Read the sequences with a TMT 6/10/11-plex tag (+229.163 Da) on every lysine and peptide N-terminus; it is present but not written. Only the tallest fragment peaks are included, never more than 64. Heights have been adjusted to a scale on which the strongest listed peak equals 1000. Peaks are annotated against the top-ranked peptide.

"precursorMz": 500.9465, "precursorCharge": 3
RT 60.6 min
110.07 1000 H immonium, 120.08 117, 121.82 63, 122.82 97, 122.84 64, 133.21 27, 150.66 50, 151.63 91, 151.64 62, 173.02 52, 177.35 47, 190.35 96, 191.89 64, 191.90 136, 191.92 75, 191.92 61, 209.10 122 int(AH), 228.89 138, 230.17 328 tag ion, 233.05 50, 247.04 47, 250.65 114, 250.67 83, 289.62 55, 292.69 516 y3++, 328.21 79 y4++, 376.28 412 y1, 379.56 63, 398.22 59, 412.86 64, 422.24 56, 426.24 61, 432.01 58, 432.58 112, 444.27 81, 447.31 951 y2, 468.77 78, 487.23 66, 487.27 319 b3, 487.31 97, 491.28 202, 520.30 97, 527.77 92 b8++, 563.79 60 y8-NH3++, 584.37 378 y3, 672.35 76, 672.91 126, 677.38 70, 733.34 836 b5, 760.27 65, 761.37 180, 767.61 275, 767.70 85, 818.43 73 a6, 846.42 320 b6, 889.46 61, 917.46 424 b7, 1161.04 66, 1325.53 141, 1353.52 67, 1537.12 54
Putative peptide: AGEMDLAHAK, near certain
Elemental formula: C59[13C]8H111N15[15N]2O19S | Mass error: +0.3 ppm | Explained intensity: 60% | Cleavages seen: 6 of 9 | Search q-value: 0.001

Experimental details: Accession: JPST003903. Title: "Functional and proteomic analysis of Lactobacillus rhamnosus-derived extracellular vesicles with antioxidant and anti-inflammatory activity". The sample was obtained from Lacticaseibacillus rhamnosus. The protein sample was treated with trypsin for digestion. Fragmentation was carried out by HCD.